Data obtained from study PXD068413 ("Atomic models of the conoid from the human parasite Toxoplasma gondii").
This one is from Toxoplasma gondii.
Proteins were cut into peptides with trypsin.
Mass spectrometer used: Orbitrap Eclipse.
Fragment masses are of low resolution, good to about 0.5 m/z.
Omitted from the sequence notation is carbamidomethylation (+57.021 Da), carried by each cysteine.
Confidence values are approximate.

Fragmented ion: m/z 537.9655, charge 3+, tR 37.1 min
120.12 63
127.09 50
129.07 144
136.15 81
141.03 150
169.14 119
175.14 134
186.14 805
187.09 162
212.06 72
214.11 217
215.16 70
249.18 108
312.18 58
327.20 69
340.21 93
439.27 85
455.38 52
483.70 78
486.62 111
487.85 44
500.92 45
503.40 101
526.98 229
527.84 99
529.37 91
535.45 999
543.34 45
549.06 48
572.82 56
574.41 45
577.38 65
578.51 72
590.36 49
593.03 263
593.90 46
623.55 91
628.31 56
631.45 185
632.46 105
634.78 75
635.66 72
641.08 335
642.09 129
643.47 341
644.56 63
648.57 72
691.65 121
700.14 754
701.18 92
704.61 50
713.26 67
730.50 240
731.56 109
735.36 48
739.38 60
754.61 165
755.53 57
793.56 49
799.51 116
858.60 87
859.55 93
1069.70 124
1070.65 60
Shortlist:
1. NVLTDPNKVQNTIR: 0.99
Monoisotopic mass: 1610.8740 Da; Precursor mass error: +0.4 ppm; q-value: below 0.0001; Taxon: Toxoplasma gondii; Neutral mass: 1610.875 Da; Residues the ladder does not order: N1-V2, P6-N7, N11-I13
Fragment assignments:
ion	m/z
y1	175.14
y4	503.40
y5	631.45
y6	730.50
y7	858.60
y9	1069.70
y9^2	535.45
y10^2	593.03
y11^2	643.47
y12^2	700.14
b2	214.11
b3	327.20
b5	543.34
a2	186.14
y6+i	731.56
y9+i	1070.65